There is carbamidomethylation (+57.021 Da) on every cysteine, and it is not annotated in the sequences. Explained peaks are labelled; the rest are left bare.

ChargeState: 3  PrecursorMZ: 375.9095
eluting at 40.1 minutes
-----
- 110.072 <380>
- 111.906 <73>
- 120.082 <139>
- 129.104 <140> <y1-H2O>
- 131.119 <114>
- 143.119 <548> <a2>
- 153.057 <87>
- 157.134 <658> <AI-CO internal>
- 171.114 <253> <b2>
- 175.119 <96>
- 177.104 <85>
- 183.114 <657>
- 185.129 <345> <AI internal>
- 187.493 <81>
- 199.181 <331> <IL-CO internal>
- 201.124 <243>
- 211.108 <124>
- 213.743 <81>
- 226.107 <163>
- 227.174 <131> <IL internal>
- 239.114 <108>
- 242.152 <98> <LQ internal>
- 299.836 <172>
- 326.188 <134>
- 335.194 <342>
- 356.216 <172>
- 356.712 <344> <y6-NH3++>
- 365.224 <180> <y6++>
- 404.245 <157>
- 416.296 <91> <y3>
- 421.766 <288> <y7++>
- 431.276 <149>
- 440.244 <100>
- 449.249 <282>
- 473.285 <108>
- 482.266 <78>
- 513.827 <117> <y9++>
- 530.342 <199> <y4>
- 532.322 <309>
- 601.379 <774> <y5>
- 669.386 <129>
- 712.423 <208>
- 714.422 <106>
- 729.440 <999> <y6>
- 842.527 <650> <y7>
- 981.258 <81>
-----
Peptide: VAILQANLRK
Posterior probability: 99%
Molecular formula: C50H92N16O13
Theoretical neutral mass: 1124.7030 Da
Error: +3.3 ppm
Share of listed intensity explained: 55%
Backbone bonds with an ion: 7 of 9
Observed mass: 1124.707 Da

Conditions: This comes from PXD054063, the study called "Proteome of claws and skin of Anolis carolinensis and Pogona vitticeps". Organisms in this study: Anolis carolinensis and Pogona vitticeps. Experimental condition: material: back skin. Proteins were subjected to digestion with trypsin. For these measurements the instrument was Orbitrap Exploris 480 and fragmentation was done by HCD.